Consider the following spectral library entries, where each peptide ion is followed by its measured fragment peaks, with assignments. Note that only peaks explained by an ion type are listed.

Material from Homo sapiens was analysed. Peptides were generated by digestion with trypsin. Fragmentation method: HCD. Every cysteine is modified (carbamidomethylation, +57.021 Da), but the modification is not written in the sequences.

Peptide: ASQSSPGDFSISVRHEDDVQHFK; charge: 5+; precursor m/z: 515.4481
748.869	100 (y12²⁺)
705.347	74 (y11²⁺)
120.082	73 (immonium F)
566.287	51 (y14³⁺)
848.927	49 (y14²⁺)
705.012	43 (y18³⁺)
270.109	36 (b3-NH3)
805.412	31 (y13²⁺)
173.129	29 (int. SI-CO)
499.582	26 (y12³⁺)
672.661	25 (y17³⁺)
537.278	23 (y13³⁺)
235.109	22 (int. FS)
615.310	20 (y15³⁺)
443.191	19 (b5-H2O)
294.183	18 (y2)
110.072	17 (immonium H)
216.099	16 (int. SQ)
431.243	14 (y3)
159.077	13 (b2)
658.369	13 (y5)
356.158	13 (b4-H2O)
1008.490	13 (y17²⁺)
461.200	13 (b5)
357.140	12 (b4-NH3)
653.654	11 (y16³⁺)
773.396	10 (y6)
131.082	10 (a2)
374.168	10 (b4)
922.465	10 (y15²⁺)
739.863	9 (y12-H2O²⁺)
198.088	9 (int. SQ-H2O)
287.137	8 (b3)
269.126	8 (b3-H2O)
147.113	8 (y1)
155.082	8 (int. PG)
979.983	8 (y16²⁺)
888.430	7 (y7)
655.817	7 (y10²⁺)
201.125	7 (int. SI)
129.103	7 (y1-H2O)
730.308	7 (b8)
Confidence: 99%

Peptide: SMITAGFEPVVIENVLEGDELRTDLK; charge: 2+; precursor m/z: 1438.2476
2039.118	100 (y18)
1020.555	73 (y18²⁺ 13C)
837.379	61 (b8)
1046.551	60 (y9)
1020.057	53 (y18²⁺)
219.080	51 (b2)
874.497	48 (y7)
1743.913	48 (y15)
1273.160	44 (y23²⁺ 13C)
819.366	39 (b8-H2O)
260.197	39 (y2)
1288.674	38 (y11)
433.211	38 (b4)
1630.832	38 (y14)
708.341	36 (b7)
415.200	34 (b4-H2O)
486.237	34 (b5-H2O)
690.325	32 (b7-H2O)
1501.788	31 (y13)
1175.588	30 (y10)
543.258	27 (b6-H2O)
1842.980	27 (y16)
1158.119	27 (y20²⁺)
561.273	26 (b6)
1272.665	25 (y23²⁺)
332.163	25 (b3)
2168.118	24 (y19)
1429.248	22 (precursor-H2O²⁺)
1186.610	21 (y21²⁺)
191.085	20 (a2)
1084.564	20 (y19²⁺)
197.129	18 (int. PV)
745.453	18 (y6)
504.249	17 (b5)
1222.127	16 (y22²⁺)
680.341	15 (a7)
215.139	15 (int. IT)
296.198	15 (int. PVV)
1308.630	14 (b24²⁺)
2022.089	14 (y18-NH3)
377.181	12 (int. TAGF)
1132.562	12 (b11)
1329.224	9 (y24²⁺)
169.134	8 (int. PV-CO)
405.178	8 (int. AGFE)
1033.497	8 (b10)
Confidence: 99%